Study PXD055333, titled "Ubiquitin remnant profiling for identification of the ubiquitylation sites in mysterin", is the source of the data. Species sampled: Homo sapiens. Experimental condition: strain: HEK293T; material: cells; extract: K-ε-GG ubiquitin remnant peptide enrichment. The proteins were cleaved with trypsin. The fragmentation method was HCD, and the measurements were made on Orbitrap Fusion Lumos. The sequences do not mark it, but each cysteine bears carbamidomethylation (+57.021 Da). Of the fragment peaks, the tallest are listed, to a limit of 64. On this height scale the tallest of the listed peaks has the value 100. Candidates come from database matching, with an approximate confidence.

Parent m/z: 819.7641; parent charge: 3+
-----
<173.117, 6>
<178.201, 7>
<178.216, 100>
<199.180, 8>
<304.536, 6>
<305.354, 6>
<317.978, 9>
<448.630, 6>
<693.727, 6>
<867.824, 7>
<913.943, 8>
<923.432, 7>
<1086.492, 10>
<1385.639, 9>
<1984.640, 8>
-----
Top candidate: LLTQYILNLGK(+114.04)YDQNYDIR - about even
Observed mass: 2456.270 Da
Interpreted peaks:
* 199.180 = a2
* 923.432 = y7
* 1086.492 = y8
* 1385.639 = y10